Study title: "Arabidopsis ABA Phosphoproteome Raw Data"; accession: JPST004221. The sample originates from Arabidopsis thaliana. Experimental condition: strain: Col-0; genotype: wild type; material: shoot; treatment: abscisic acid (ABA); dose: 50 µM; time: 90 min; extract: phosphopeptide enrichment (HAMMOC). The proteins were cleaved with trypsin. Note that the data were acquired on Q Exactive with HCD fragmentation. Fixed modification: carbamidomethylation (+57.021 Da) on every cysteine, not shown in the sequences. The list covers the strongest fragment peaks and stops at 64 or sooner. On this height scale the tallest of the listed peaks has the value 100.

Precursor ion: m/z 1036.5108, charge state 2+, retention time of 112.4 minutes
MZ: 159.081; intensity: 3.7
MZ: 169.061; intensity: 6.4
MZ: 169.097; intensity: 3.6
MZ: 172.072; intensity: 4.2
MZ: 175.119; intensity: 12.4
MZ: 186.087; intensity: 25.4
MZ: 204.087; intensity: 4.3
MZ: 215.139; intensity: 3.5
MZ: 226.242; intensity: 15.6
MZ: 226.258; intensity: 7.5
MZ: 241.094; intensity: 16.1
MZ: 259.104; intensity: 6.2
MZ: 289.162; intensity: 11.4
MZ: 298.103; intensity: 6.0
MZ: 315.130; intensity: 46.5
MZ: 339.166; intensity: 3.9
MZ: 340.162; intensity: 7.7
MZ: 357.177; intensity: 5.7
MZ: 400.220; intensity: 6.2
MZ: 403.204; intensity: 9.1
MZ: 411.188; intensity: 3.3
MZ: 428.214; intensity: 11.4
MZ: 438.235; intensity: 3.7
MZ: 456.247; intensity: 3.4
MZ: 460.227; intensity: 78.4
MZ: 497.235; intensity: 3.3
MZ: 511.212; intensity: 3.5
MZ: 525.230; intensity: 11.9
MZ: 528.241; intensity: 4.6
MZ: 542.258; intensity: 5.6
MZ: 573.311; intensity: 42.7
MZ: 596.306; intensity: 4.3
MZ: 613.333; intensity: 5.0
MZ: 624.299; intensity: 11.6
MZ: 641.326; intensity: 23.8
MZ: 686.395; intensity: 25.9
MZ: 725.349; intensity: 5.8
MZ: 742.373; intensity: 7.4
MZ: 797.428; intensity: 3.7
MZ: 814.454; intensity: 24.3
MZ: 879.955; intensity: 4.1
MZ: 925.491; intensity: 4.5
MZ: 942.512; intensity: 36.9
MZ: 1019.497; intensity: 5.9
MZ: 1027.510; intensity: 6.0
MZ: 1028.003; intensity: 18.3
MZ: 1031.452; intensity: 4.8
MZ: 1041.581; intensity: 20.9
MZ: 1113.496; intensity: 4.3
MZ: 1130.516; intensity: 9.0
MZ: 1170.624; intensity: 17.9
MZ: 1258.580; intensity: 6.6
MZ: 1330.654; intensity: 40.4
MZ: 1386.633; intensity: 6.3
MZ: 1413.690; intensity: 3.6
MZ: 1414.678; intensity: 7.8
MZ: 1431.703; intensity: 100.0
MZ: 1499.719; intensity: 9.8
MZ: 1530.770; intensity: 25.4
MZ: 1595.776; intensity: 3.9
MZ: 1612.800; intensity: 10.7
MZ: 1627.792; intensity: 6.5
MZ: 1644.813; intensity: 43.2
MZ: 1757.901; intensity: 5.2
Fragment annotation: 169.06 [b2-NH3]; 172.07 [internal GN]; 175.12 [y1]; 186.09 [b2]; 289.16 [y2]; 298.10 [b3-NH3]; 315.13 [b3]; 339.17 [internal EIN-H2O]; 357.18 [internal EIN]; 400.22 [a4]; 403.20 [y3]; 411.19 [b4-NH3]; 428.21 [b4]; 456.25 [internal EINV]; 460.23 [y4]; 525.23 [b5-NH3]; 542.26 [b5]; 573.31 [y5]; 613.33 [a6]; 624.30 [b6-NH3]; 641.33 [b6]; 686.40 [y6]; 725.35 [b7-NH3]; 742.37 [b7]; 797.43 [y7-NH3]; 814.45 [y7]; 925.49 [y8-NH3]; 942.51 [y8]; 1027.51 [precursor-H2O²⁺]; 1028.00 [precursor-NH3²⁺]; 1031.45 [b9]; 1041.58 [y9]; 1113.50 [b10-NH3]; 1130.52 [b10]; 1170.62 [y10]; 1258.58 [b11]; 1330.65 [y11]; 1386.63 [b12]; 1413.69 [y12-H2O]; 1414.68 [y12-NH3]; 1431.70 [y12]; 1499.72 [b13]; 1530.77 [y13]; 1595.78 [b14-NH3]; 1612.80 [b14]; 1627.79 [y14-NH3]; 1644.81 [y14]; 1757.90 [y15]
First choice: GQEINVTCEVQQLLGNNR
Estimated probability: 0.99
Also possible: none in contention
Mods: only the fixed ones
Bond coverage: 16 of 17
Protein match: ATP synthase subunit beta, chloroplastic (atpB, P19366)
Protein positions: 56-73
Organism: Arabidopsis thaliana
Measured neutral mass: 2071.007 Da
Peptide ends: one end was not made by the enzyme
Order not shown by the fragments: G1-Q2